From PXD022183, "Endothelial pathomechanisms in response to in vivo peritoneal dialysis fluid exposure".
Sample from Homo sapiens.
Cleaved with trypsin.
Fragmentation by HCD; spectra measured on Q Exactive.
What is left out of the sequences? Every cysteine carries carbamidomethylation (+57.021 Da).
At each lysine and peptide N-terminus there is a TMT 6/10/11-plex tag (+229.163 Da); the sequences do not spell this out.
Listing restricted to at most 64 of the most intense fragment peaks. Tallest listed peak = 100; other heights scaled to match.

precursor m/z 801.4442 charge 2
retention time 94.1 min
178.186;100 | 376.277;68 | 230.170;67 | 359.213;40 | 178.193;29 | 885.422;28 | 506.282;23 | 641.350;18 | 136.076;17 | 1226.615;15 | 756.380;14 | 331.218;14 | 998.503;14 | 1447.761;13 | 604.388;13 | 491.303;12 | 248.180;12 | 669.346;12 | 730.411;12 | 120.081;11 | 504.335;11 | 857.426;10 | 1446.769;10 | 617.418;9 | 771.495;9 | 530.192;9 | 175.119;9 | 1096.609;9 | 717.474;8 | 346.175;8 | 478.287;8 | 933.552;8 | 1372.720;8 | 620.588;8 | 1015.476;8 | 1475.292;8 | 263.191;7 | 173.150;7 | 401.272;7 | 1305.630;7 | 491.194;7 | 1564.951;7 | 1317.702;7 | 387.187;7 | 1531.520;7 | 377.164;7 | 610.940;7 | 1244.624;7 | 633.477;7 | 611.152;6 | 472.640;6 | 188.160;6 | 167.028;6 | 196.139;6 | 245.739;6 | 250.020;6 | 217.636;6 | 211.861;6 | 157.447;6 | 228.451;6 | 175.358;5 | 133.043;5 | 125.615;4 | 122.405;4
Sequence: EFYSEILDK
Probability: 99%
Theoretical neutral mass: 1600.8754 Da
Error: -1.0 ppm
Observed mass: 1600.874 Da
Order not fixed by the main ion series: none
Interpreted peaks: 376.277: y1, 491.303: y2, 604.388: y3, 717.474: y4, 933.552: y6, 1096.609: y7, 359.213: b1, 506.282: b2, 669.346: b3, 756.380: b4, 885.422: b5, 998.503: b6, 1226.615: b8, 331.218: a1, 478.287: a2, 641.350: a3, 857.426: a5, 120.081: F immonium, 136.076: Y immonium, 230.170: tag ion